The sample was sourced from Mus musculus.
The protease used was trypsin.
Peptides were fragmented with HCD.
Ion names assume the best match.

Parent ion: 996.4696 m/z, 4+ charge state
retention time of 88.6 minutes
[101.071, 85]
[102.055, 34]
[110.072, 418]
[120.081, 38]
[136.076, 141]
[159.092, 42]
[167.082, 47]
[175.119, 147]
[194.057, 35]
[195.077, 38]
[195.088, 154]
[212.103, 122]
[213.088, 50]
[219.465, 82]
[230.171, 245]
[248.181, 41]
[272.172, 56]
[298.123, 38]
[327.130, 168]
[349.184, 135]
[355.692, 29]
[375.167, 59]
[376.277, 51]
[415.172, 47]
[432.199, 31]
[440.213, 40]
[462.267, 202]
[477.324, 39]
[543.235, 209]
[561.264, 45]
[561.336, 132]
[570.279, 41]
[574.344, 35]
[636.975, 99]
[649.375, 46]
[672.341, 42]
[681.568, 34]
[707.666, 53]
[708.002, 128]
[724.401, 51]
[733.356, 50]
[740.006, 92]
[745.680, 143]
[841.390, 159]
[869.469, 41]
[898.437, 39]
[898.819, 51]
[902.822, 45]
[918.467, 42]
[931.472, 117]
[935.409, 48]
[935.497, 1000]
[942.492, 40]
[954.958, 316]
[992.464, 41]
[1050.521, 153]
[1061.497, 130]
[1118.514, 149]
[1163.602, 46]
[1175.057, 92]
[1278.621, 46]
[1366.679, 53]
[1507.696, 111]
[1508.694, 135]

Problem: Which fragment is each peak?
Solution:
mz,ion
935.497,y8
110.072,H immonium
954.958,b15^2
230.171,cleaved tag
543.235,b5
462.267,y4
327.130,NPD internal
841.390,b13^2
195.088,b2
1050.521,y9
175.119,y1
745.680,b18^3
136.076,Y immonium
1508.694,y14+i
349.184,y3
561.336,y5
708.002,b17^3+i
212.103,NP internal
1507.696,y14
636.975,b15^3
101.071,Q immonium
375.167,PNY internal
707.666,b17^3
724.401,y6
213.088,PD internal
733.356,b11^2
415.172,b4
1278.621,y11
1163.602,y10
561.264,b13^3
918.467,y8-17
440.213,DLNP internal
574.344,K[TMT6plex]TD internal
102.055,E immonium

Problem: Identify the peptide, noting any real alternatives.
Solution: HGGYQPSDEHK[TMT6plex]TDLNPDNLQGGDDLDPNYVLSSR
P(correct): 99%

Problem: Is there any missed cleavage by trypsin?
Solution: The count is 1, after K11.

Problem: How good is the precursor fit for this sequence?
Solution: Referenced to the computed m/z of 996.4715, the error is -1.9 ppm.

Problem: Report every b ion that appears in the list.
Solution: b2, b4, b5, b11, b13, b15, b17 and b18.